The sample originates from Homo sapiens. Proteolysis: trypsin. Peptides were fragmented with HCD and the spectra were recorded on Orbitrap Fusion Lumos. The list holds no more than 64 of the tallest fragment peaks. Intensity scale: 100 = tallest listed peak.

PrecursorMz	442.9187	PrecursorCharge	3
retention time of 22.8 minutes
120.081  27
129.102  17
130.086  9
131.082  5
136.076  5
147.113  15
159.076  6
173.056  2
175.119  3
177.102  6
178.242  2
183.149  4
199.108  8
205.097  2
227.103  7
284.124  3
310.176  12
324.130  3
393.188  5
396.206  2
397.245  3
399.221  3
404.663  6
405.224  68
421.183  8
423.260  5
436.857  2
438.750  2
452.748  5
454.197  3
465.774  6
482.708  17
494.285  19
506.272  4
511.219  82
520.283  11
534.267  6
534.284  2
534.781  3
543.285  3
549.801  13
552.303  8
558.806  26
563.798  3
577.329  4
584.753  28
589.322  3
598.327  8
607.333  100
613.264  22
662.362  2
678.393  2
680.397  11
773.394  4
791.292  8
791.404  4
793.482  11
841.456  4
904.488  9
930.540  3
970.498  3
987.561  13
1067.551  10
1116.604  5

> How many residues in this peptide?
11 residues.

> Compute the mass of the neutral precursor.
Mass (neutral) 1325.734 Da, computed as (m/z − 1.00728) × 3.

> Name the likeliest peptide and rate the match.
LPEGHLKELYK (confidence 0.99)

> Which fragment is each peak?
147.11 [y1] | 310.18 [y2] | 423.26 [y3] | 552.30 [y4] | 680.40 [y5] | 793.48 [y6] | 397.25 [y6(2+)] | 930.54 [y7] | 465.77 [y7(2+)] | 987.56 [y8] | 494.29 [y8(2+)] | 1116.60 [y9] | 558.81 [y9(2+)] | 607.33 [y10(2+)] | 405.22 [y10(3+)] | 534.27 [b5] | 904.49 [b8] | 452.75 [b8(2+)] | 129.10 [y1-H2O] | 130.09 [y1-NH3] | 549.80 [y9-H2O(2+)] | 598.33 [y10-H2O(2+)] | 183.15 [a2] | 506.27 [a5] | 199.11 [int. PE-CO] | 227.10 [int. PE] | 284.12 [int. PEG] | 324.13 [int. EGH] | 421.18 [int. PEGH] | 662.36 [int. PEGHLK] | 136.08 [Imm-Y]